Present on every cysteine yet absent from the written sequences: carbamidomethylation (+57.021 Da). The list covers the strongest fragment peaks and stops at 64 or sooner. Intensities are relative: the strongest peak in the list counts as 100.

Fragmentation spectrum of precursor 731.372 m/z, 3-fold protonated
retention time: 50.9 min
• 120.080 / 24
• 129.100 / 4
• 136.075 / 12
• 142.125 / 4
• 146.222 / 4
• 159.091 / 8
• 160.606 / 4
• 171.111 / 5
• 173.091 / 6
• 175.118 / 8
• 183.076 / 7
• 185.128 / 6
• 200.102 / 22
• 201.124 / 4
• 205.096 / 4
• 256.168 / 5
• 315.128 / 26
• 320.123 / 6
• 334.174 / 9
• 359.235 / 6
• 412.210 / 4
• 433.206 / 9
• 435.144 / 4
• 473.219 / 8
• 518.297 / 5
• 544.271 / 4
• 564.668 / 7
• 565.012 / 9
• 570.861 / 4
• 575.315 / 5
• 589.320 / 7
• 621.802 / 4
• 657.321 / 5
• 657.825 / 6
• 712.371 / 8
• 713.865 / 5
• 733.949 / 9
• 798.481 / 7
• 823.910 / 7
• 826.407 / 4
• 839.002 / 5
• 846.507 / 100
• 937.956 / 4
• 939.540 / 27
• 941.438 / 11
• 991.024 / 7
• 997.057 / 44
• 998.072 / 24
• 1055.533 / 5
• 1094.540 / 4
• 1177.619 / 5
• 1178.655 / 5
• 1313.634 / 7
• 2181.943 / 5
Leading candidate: LGFDLGYIASTLN(deam)NHTDIAR (confidence 95%)
PTMs: deamidation on N13
Calculated monoisotopic mass: 2191.0909 Da
Share of listed intensity explained: 26%
Cleavages seen: 13 of 19
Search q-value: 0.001
Neutral mass: 2191.094 Da
Matched peaks:
m/z 120.08: imm(F)
m/z 136.08: imm(Y)
m/z 171.11: b2
m/z 175.12: y1
m/z 320.12: int(GFD)
m/z 334.17: int(LGY)
m/z 359.24: y3
m/z 433.21: b4
m/z 575.32: y5
m/z 621.80: y11++
m/z 657.32: y12++
m/z 657.83: y12++ isotope
m/z 712.37: y6
m/z 713.87: y13++
m/z 823.91: y15++
m/z 826.41: y7
m/z 937.96: y17++
m/z 941.44: y8
m/z 1313.63: y12

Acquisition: Cleaved with trypsin. Data were collected with HCD fragmentation on Orbitrap Exploris 480.